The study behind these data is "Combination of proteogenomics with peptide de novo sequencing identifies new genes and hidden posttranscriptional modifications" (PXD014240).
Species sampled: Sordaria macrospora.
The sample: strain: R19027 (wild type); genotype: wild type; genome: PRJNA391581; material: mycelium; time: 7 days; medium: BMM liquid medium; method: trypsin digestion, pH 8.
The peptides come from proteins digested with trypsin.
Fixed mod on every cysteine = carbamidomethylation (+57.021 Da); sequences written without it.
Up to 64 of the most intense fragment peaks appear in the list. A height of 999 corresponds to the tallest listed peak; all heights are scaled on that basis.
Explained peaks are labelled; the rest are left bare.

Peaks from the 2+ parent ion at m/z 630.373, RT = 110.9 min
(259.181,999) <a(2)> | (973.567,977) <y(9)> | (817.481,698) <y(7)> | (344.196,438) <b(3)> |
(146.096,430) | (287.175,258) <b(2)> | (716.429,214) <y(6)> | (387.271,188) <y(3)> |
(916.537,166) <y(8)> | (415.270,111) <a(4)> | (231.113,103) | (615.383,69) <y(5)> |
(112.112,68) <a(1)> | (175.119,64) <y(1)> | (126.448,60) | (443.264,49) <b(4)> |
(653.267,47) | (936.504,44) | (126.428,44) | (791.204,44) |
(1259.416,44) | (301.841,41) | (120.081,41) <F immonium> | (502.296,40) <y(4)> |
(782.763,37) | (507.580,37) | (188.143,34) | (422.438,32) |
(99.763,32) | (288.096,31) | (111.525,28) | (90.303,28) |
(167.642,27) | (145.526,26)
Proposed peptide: [Delta:H(2)C(2)]-LFGVTTLDIVR 85%
Calculated mass: 1258.7285 Da; Cleavages seen: 8 of 10; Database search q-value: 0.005; Protein: Malate dehydrogenase (SMACR_07106, A0A8S8ZPP0); Protein positions: 144-154; Organism: Sordaria macrospora; Neutral mass: 1258.731 Da; Order not fixed by the main ion series: L1-F2, I9-V10